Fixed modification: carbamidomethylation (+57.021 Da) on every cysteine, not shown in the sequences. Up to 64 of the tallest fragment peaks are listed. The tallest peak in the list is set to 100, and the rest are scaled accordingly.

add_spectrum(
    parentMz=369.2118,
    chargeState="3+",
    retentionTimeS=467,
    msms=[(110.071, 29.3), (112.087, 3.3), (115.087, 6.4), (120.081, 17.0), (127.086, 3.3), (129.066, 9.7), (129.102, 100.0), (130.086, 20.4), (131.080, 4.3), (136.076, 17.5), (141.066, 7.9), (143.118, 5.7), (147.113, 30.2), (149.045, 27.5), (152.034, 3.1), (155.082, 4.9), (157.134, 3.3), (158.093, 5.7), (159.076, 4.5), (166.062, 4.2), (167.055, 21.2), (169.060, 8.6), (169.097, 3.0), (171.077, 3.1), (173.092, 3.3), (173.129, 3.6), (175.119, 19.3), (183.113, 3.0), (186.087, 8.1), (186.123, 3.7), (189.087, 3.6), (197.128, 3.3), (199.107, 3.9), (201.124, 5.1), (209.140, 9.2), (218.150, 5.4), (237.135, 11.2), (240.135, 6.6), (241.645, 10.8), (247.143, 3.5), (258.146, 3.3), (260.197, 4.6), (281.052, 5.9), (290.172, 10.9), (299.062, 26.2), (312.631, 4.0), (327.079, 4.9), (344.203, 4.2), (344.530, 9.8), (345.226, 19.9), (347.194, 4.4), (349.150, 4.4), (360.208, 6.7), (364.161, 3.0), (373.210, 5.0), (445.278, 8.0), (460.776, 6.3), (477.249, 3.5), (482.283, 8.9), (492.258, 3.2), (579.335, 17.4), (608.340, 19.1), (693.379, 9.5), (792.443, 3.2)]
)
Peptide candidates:
1) GQKVNPHGIR (toss-up)
2) GQKVNPHGLR (toss-up)
Mass alone cannot separate the I and L versions.
Observed mass: 1104.614 Da
Fragment matches (top candidate): 110.071: imm H, 345.226: y3+, 175.119: y1+, 579.335: y5+, 290.172: y5++, 241.645: y4++, 693.379: y6+, 482.283: y4+, 169.060: b2-NH3+, 186.087: b2+, 460.776: y8++, 158.093: a2+, 347.194: y6++, 112.087: imm R-NH3, 792.443: y7+

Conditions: The study tests how 312 therapeutic compounds affect the metaproteomes of six ex vivo cultured human gut microbiota, looking at functional redundancy and antimicrobial resistance proteins. This deposit holds two label-free runs from the drug-screen plates. The sample: organism: human gut metagenome; material: feces (ex vivo cultured gut microbiota). Digestion enzyme: trypsin. Mass spectrometer: Orbitrap Exploris 480. Fragmentation method: HCD.